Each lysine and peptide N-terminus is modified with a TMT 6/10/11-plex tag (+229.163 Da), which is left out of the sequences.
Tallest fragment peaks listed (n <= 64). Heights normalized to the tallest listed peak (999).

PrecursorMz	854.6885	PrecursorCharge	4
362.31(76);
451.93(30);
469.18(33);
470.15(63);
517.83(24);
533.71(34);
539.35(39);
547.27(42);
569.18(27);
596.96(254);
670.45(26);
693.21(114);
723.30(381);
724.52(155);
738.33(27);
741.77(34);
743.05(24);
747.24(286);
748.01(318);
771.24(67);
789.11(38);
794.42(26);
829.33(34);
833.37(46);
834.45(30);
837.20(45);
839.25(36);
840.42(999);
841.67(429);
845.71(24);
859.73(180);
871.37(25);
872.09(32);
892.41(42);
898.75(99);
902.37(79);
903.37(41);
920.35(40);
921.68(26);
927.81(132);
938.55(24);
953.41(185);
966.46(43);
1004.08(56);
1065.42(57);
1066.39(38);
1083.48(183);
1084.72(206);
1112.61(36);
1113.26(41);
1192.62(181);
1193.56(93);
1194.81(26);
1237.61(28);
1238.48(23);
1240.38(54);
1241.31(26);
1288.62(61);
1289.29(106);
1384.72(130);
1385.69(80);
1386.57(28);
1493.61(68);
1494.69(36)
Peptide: SETPPVPPPPPYLASYPGFPEN(+0.98)GAPGPPISR - 90%
PTMs: deamidation on N22
Formula: C157[13C]4H236N35[15N]O46
Monoisotopic mass: 3414.7339 Da
Error: -2.6 ppm
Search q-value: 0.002
Protein match: Protein PRRC2A (PRRC2A, P48634)
Residues the ladder does not order: S1-T3, P4-V6, P7-Y16, P17-G18, P20-E21, N22-G23, P25-G26, P27-R31
Assigned peaks: 840.42 [b6]; 723.30 [y7]; 747.24 [y15²⁺]; 596.96 [y12²⁺]; 953.41 [b16-H2O²⁺ or b16-NH3²⁺]; 1192.62 [y12]; 1193.56 [y12+i]; 1493.61 [y15]; 1288.62 [y25²⁺]; 833.37 [y9-H2O]; 966.46 [y10]; 547.27 [b3]; 1494.69 [y15+i]; 1112.61 [b19²⁺]; 569.18 [y5]; 670.45 [y13²⁺]; 794.42 [y8]

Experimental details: organism=Homo sapiens. Peptides were produced with trypsin as the protease. Mass spectrometer: LTQ Orbitrap. Fragmentation method: CID. MS2 resolution: low (0.5 m/z tolerance).